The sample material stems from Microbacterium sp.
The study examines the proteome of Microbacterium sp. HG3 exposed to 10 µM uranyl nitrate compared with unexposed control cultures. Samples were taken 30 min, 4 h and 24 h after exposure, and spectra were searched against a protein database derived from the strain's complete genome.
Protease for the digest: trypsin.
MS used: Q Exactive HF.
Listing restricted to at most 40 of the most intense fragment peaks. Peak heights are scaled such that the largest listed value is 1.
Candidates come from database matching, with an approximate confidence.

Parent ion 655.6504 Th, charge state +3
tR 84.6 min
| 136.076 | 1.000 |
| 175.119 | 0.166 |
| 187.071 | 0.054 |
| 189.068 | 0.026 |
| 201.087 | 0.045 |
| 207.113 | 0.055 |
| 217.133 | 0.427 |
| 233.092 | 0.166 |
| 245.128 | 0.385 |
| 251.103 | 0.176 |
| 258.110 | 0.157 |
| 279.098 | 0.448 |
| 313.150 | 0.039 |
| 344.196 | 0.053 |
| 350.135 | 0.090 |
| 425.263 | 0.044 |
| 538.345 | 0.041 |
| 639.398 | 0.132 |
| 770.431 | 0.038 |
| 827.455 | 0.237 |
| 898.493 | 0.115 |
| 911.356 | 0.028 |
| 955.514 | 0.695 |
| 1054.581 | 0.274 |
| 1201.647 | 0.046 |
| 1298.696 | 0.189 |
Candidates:
- YDAEGMPFVGAGMTLHLR 99%
Calculated monoisotopic mass: 1963.9284 Da
Bond coverage: 13 of 17
Labelled peaks:
| m/z | ion |
|---|---|
| 136.076 | imm Y |
| 175.119 | y1 |
| 187.071 | internal DA |
| 189.068 | internal GM |
| 201.087 | internal AE |
| 217.133 | internal PF-CO |
| 245.128 | internal PF |
| 251.103 | a2 |
| 258.110 | internal AEG |
| 279.098 | b2 |
| 344.196 | internal PFV |
| 350.135 | b3 |
| 425.263 | y3 |
| 538.345 | y4 |
| 639.398 | y5 |
| 770.431 | y6 |
| 827.455 | y7 |
| 898.493 | y8 |
| 911.356 | b8 |
| 955.514 | y9 |
| 1054.581 | y10 |
| 1201.647 | y11 |
| 1298.696 | y12 |